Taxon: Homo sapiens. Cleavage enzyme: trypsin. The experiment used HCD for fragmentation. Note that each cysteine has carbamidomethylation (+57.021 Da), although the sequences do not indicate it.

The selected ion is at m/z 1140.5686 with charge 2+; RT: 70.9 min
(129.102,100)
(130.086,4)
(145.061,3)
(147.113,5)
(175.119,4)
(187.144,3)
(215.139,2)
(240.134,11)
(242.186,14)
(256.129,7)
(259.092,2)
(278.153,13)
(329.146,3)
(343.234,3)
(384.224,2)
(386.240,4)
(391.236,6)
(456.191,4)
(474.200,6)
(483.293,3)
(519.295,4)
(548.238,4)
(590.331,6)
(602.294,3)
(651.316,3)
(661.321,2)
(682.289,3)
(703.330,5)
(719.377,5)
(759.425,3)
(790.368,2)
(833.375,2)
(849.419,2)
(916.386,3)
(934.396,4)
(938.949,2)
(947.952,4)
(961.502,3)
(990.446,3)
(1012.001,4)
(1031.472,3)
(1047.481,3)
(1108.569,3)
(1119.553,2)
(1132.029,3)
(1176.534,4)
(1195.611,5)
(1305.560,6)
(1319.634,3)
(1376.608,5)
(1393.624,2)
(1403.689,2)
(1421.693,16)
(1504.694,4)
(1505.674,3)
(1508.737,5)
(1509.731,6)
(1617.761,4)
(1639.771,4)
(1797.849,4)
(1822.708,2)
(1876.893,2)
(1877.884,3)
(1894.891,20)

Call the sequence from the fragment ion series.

Given a precursor m/z of 1140.5686 and a charge of 2+, the neutral mass equals 2279.123 Da.

The y-ion series, read from the C-terminus, with a start of 19.018 (water plus a proton):
y1 147.113: +128.095 = K
y2 278.153: +131.040 = M
y3 391.236: +113.083 = L/I
y4 519.295: +128.059 = Q
y5 590.331: +71.036 = A
y6 719.377: +129.046 = E
y8 961.502: +242.125 = tentatively E + L/I, or K + N, order unknown
y9 1108.569: +147.067 = F
y10 1195.611: +87.042 = S
y12 1421.693: +226.082 = tentatively E + P, order unknown
y13 1508.737: +87.044 = S
y14 1639.771: +131.034 = M
y16 1797.849: +158.078 = tentatively A + S, or G + T, order unknown
y17 1894.891: +97.042 = P
The last y ion falls 385.24 short of MH+, which corresponds to an unread stretch

b fragments, read from the N-terminus, starting with one proton (1.007):
b? 145.061: +144.054 = tentatively G + S, order unknown
b? 386.240: +241.179 = tentatively K + L/I, order unknown
b? 483.293: +97.053 = P
b? 1319.634: +836.341 = an unread stretch

The steps fix {144.054}{241.179}P{158.078}MS{226.082}SF{242.125}EAQLMK, where a mass stands for residues that they leave open. Read L as L or I.

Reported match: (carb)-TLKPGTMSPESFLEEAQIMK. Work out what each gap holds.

144.054 Da is (carb)-T, whose residues add up to 144.053.
241.179 Da is LK, whose residues add up to 241.179.
158.078 Da is GT, whose residues add up to 158.069.
226.082 Da is PE, whose residues add up to 226.095.
242.125 Da is LE, whose residues add up to 242.127.
Its calculated mass is 2279.118 Da, and the precursor gives 2279.123.

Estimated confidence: 0.99
Fragment assignments: {"129.102": "y1-H2O", "1894.891": "y17", "1421.693": "y12", "278.153": "y2", "240.134": "b2-H2O", "256.129": "int PGT", "391.236": "y3", "474.200": "int PGTMS", "1509.731": "y13 iso1", "590.331": "y5", "147.113": "y1", "703.330": "int PESFLE", "719.377": "y6", "1508.737": "y13", "1195.611": "y10", "1797.849": "y16", "519.295": "y4", "1012.001": "y18(2+)", "130.086": "y1-NH3", "1639.771": "y14", "947.952": "y17(2+)", "386.240": "b3", "1108.569": "y9", "329.146": "int EAQ", "483.293": "b4", "1877.884": "y17-NH3", "145.061": "b1", "1319.634": "b12", "651.316": "b12-H2O(2+)", "961.502": "y8", "384.224": "int KPGT", "1403.689": "y12-H2O", "938.949": "y17-H2O(2+)", "1876.893": "y17-H2O"}